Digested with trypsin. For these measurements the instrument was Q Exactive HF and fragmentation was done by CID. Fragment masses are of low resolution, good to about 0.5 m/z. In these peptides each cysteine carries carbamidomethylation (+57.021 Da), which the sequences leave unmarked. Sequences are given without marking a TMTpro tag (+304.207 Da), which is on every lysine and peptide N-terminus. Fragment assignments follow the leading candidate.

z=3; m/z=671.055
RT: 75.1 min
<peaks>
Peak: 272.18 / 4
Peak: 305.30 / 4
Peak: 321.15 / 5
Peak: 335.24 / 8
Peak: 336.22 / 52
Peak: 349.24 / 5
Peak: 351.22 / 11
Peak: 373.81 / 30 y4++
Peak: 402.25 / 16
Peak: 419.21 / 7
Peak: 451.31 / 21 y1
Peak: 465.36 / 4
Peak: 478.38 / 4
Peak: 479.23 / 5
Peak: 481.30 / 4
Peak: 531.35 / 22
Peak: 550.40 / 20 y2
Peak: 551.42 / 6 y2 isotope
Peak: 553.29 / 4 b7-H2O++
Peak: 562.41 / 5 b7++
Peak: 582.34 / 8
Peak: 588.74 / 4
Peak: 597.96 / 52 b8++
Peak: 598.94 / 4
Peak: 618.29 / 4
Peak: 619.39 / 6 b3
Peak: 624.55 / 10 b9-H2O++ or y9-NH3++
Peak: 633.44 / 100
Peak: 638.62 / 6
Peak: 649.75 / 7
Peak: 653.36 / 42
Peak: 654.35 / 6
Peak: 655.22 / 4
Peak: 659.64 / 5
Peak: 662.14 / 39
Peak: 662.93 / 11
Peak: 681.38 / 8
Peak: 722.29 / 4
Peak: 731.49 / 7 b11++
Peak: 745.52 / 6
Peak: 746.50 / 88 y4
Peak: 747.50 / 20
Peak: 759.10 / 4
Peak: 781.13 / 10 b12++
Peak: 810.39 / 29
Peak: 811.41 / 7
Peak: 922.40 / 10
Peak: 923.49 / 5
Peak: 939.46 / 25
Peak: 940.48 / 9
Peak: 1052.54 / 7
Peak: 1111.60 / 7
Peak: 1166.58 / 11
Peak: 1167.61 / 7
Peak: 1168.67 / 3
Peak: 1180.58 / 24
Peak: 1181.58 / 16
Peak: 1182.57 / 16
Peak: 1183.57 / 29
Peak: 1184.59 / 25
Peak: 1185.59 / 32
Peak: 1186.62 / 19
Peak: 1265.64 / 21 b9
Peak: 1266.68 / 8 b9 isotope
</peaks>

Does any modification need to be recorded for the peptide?
Yes, namely oxidation on M7.

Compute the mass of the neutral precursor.
First m/z − 1.00728, then × 3: 2010.143 Da.

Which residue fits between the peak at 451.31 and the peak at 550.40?
Delta = 99.09; match: valine (V) (residue mass 99.07).

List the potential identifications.
TVNQQTM[Oxidation]AAPVVK [0.99]